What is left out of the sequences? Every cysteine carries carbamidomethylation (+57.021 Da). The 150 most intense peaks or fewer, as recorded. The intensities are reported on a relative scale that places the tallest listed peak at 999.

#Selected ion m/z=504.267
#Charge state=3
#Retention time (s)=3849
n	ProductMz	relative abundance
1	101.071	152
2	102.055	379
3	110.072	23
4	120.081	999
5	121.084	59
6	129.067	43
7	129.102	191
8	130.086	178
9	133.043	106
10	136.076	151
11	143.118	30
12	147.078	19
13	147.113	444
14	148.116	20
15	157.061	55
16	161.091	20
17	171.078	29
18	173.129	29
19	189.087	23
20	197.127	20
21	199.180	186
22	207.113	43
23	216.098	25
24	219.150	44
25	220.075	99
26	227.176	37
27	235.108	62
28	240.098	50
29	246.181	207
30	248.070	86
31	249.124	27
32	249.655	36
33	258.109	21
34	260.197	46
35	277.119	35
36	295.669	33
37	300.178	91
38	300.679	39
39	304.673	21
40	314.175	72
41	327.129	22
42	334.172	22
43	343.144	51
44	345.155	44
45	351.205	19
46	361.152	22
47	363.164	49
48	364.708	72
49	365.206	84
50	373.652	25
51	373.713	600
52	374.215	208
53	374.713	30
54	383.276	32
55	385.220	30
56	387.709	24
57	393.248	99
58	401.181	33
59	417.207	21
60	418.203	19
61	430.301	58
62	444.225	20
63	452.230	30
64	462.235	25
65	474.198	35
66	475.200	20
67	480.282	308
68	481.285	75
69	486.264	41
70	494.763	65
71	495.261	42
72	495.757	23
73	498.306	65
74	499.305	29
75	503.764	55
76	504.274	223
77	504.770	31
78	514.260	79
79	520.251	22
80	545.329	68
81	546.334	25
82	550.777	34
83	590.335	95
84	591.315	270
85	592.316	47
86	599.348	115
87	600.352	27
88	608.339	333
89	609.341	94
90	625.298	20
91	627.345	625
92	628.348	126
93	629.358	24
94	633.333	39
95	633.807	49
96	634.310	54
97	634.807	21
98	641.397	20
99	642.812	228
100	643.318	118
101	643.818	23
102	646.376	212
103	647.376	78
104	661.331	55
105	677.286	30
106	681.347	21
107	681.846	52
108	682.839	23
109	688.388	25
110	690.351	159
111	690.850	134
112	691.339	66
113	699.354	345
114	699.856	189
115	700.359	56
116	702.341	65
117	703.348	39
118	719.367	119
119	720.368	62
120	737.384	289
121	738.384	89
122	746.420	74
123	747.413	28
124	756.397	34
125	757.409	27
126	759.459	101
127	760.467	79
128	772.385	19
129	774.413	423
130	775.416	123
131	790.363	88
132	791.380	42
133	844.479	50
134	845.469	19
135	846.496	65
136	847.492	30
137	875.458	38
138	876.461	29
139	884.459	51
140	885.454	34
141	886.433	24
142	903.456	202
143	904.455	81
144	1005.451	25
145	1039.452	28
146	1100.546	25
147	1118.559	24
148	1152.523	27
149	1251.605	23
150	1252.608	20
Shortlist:
  LLRDEFEQSFVK, tentative
  ILRDEFEQSFVK, tentative
I/L variants: identical fragment masses.
Measured neutral mass: 1509.779 Da
Assigned peaks for the leading candidate:
ion	m/z
imm(Q)	101.071
imm(E)	102.055
imm(F)	120.081
imm(F)+i	121.084
y1-18	129.102
y1-17	130.086
y1	147.113
y1+i	148.116
y3^2	197.127
a2	199.180
internal-SF-28	207.113
internal-QS	216.098
b2	227.176
internal-SF	235.108
internal-EQ-18	240.098
y2	246.181
internal-EF-28	249.124
b4^2	249.655
internal-EQ	258.109
internal-EF	277.119
y5-18^2	295.669
y5^2	304.673
b5^2	314.175
internal-QSF-18	345.155
internal-QSF	363.164
b3	383.276
internal-LRD	385.220
b6^2	387.709
y3	393.248
b7^2	452.230
internal-QSFV	462.235
y4	480.282
y4+i	481.285
b4	498.306
b4+i	499.305
internal-LRDE	514.260
b9-18^2	550.777
y5-18	590.335
y5-17	591.315
y5-17+i	592.316
a5	599.348
a5+i	600.352
y5	608.339
y5+i	609.341
b5	627.345
b5+i	628.348
y10-18^2	633.807
y10-18^2+i	634.310
y10-18^2+2i	634.807
y10^2	642.812
y10^2+i	643.318
y10^2+2i	643.818
b11^2	682.839
y11-18^2	690.351
y11-18^2+i	690.850
y11^2	699.354
y11^2+i	699.856
y11^2+2i	700.359
y6-18	719.367
y6-18+i	720.368
y6	737.384
y6+i	738.384
a6	746.420
b6-18	756.397
b6	774.413
b6+i	775.416
a7	875.458
a7+i	876.461
y7	884.459
b7-17	886.433
b7	903.456
b7+i	904.455
b9-18	1100.546
b9	1118.559

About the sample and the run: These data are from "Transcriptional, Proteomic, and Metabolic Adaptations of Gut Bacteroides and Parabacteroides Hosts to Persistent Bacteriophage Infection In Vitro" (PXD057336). Digestion: trypsin. Which instrument and fragmentation? Orbitrap Exploris 480 and HCD.